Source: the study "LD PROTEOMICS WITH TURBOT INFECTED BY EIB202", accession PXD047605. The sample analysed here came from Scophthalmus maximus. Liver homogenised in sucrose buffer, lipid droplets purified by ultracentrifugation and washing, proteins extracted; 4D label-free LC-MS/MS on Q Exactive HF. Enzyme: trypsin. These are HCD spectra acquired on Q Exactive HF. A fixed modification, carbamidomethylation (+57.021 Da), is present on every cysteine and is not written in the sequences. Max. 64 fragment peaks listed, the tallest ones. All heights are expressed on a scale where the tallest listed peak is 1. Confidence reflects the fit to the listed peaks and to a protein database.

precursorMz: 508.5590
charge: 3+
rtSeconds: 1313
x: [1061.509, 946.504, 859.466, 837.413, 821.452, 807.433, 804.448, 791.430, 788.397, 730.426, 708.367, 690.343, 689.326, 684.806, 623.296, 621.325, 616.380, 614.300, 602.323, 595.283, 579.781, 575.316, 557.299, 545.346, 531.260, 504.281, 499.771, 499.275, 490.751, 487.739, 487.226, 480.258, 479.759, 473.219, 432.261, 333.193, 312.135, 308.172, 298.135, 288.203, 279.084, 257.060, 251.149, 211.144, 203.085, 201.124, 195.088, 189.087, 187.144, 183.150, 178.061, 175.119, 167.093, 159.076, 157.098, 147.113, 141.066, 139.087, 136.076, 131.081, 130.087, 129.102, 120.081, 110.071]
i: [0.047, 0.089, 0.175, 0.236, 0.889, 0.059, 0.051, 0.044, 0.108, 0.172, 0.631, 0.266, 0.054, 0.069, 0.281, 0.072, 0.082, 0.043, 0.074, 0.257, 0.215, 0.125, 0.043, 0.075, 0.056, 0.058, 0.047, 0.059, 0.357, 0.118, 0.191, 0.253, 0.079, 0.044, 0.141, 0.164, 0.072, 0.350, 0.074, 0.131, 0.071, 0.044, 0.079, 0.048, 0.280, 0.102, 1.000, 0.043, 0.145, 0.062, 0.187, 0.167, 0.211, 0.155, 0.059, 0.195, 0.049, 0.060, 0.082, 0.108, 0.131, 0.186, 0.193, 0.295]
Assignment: MM[Oxidation]SPSHFDASELR 0.55 / M[Oxidation]MSPSHFDASELR 0.40
Positional isomers that this scan does not fully resolve.
Neutral mass: 1522.655 Da
Peak labels for the leading candidate:
175.119 y1
288.203 y2
504.281 y4
575.316 y5
690.343 y6
837.413 y7
487.739 y8²⁺
1061.509 y9
531.260 y9²⁺
579.781 y10²⁺
623.296 y11²⁺
279.084 b2
487.226 parent-CH4SO³⁺
110.071 imm. H
120.081 imm. F